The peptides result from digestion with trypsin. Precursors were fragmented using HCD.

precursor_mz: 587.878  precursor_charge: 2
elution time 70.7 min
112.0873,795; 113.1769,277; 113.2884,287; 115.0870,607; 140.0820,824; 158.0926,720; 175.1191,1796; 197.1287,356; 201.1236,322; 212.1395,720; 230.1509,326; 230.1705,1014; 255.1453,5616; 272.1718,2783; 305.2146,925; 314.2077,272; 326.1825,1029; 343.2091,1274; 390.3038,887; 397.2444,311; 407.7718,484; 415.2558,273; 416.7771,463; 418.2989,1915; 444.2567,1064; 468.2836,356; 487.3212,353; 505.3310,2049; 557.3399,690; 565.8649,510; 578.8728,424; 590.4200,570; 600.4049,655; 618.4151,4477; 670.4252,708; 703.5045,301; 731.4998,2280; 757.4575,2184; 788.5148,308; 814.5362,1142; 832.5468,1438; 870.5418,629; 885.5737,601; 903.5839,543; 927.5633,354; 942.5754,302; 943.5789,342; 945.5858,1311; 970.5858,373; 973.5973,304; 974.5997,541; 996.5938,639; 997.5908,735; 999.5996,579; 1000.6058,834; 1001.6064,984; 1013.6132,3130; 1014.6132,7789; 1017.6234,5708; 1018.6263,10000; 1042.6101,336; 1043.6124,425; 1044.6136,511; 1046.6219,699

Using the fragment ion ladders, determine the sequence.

From precursor m/z 587.878 and charge 2+, the neutral mass comes to 1173.741 Da.

Reading from the C-terminal end, the y series starts at water plus a proton (19.018):
y1 175.1191: +156.1013 = R
y2 272.1718: +97.0527 = P
y3 343.2091: +71.0373 = A
y4 444.2567: +101.0476 = T
y5 557.3399: +113.0832 = L/I
y6 670.4252: +113.0853 = L/I
y7 757.4575: +87.0323 = S
Whole peptide (MH+) minus the last y ion: 417.29 = L/I with the terminal +304.21

The b series is read from the N-terminus and starts from a proton (1.007):
b1 418.2989: +417.2916 = L/I with the terminal +304.21
b2 505.3310: +87.0321 = S
b3 618.4151: +113.0841 = L/I
b4 731.4998: +113.0847 = L/I
b5 832.5468: +101.0470 = T
b6 903.5839: +71.0371 = A
The last b ion falls 253.15 short of MH+ minus water, which corresponds to a mass that would fit P + R

Match: [+304.2071]-LSLITAPR, calculated mass 1173.741 Da. Caveat: nothing in these steps tells L from I.

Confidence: high
Fragment ions: 255.15 y2-NH3, 618.42 b3, 272.17 y2, 731.50 b4, 757.46 y7, 505.33 b2, 418.30 b1, 175.12 y1, 832.55 b5, 343.21 y3, 814.54 b5-H2O, 444.26 y4, 326.18 y3-NH3, 305.21 intact tag, 390.30 a1, 112.09 immonium R-NH3, 158.09 y1-NH3, 670.43 y6, 557.34 y5, 600.40 b3-H2O, 885.57 b6-H2O, 590.42 a3, 903.58 b6, 578.87 parent-H2O++, 487.32 b2-H2O, 201.12 SL internal, 703.50 a4, 415.26 SLIT internal, 314.21 SLI internal